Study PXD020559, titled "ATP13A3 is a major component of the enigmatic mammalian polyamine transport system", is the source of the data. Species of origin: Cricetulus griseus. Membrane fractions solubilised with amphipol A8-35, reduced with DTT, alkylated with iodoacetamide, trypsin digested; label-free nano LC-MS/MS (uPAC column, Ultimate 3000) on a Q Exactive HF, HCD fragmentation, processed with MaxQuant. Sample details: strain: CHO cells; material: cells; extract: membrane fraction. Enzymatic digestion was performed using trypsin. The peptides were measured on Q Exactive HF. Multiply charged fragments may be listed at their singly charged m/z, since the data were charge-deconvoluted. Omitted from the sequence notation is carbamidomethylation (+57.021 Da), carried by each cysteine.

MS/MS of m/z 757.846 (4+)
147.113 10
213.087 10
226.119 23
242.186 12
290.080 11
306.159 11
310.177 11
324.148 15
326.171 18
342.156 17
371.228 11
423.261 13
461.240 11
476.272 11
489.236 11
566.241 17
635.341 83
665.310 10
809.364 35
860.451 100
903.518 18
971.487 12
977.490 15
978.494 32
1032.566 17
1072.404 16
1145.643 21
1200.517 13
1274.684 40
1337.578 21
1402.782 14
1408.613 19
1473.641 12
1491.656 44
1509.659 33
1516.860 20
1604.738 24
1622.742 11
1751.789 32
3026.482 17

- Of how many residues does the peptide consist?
  The peptide is 26 residues long.

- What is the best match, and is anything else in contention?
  {"GFHTEEDVDGLHATIECEQPQPDLYK": "99%"}

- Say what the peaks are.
  147.113: y1 | 213.087: internal-PD | 226.119: internal-QP | 290.080: internal-EC | 310.177: y2 | 324.148: b3-H2O | 326.171: internal-PDL | 342.156: b3 | 423.261: y3 | 489.236: internal-PDLY | 635.341: y5 | 860.451: y7 | 1200.517: b11 | 1337.578: b12 | 1408.613: b13 | 1491.656: b14-H2O | 1509.659: b14 | 1604.738: b15-H2O | 1622.742: b15 | 1751.789: b16

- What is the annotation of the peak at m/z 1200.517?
  The identity of the m/z 1200.517 peak is b11: the first 11 residues (GFHTEEDVDGL), charge 1+.

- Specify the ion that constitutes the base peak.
  At m/z 860.451 the ion is y7, which denotes the last 7 residues (PQPDLYK), charge 1+.